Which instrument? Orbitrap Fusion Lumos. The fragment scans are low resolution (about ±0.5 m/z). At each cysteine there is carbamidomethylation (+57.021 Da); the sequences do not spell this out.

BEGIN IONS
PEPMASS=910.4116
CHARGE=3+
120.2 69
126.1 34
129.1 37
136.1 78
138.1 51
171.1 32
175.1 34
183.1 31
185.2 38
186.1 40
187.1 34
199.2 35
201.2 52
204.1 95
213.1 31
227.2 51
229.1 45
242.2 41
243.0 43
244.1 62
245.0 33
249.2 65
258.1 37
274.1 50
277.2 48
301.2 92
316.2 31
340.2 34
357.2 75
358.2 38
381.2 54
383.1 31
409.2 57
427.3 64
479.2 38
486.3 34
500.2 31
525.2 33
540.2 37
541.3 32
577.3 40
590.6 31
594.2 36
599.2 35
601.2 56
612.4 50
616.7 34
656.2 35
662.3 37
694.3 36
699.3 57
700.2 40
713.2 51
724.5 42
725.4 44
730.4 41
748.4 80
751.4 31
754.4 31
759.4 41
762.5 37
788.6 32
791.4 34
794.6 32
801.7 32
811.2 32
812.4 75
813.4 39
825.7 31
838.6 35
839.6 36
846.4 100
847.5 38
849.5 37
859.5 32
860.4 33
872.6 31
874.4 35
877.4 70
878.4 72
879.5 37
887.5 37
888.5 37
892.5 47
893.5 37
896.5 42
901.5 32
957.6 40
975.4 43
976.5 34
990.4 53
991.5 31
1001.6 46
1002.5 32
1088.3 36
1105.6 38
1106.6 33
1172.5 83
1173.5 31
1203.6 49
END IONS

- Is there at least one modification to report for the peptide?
  Yes, specifically phosphorylation on S21.

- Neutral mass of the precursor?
  2728.213 Da = 3 × (m/z − 1.00728).

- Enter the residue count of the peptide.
  24 residues long.

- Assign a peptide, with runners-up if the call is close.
  LYTTDQSTFDILQDLEFSSGS[Phospho]PGK, probability 98%

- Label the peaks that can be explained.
  120.2 is immonium F, 129.1 is y1-H2O, 136.1 is immonium Y, 204.1 is y2, 249.2 is a2, 277.2 is b2, 301.2 is y3, 427.3 is y5-H3PO4, 479.2 is b4, 525.2 is y5, 612.4 is y6, 699.3 is y7, 748.4 is y8-H3PO4, 846.4 is y8, 847.5 is y8 isotope, 975.4 is y9, 1088.3 is y10, 1105.6 is y11-H3PO4, 1106.6 is y11-H3PO4 isotope, 1172.5 is b10, 1173.5 is b10 isotope, 1203.6 is y11

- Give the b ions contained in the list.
  b2, b4 and b10.

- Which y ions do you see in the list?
  y2, y3, y5, y6, y7, y8, y9, y10 and y11.

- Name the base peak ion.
  mz=846.4; ion=y8; description=the last 8 residues (FSSGSPGK), charge 1+

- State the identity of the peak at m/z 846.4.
  The annotation at m/z 846.4 is y8, which stands for the last 8 residues (FSSGSPGK), charge 1+.